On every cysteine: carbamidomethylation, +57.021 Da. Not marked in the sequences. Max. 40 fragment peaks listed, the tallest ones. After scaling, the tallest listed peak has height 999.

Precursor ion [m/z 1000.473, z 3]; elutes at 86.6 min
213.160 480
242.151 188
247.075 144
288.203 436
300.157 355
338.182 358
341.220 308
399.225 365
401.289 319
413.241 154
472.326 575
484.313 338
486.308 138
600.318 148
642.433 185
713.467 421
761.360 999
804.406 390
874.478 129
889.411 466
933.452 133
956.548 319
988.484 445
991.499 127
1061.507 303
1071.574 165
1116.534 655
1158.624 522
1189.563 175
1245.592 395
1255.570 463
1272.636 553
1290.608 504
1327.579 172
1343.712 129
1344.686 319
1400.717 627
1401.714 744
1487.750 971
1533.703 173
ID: DMLKPAEQEAAAGPGGWTQQEGFYVYR (strong)
Mods: none
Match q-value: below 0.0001
Observed mass: 2998.397 Da
Interpreted peaks:
- y2+, 338.182
- y4+, 600.318
- y6+, 804.406
- y7+, 933.452
- y8+, 1061.507
- y9+, 1189.563
- y10+, 1290.608
- y12+, 1533.703
- b2+, 247.075

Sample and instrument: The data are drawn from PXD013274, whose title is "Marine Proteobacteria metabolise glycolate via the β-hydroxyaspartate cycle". The sample was obtained from Paracoccus denitrificans PD1222. Recorded for this sample: strain: PD1222; material: cells; time: mid-exponential phase; extract: SDS lysate, tryptic peptides (SP3). Digest: trypsin. Note that the instrument was Q Exactive.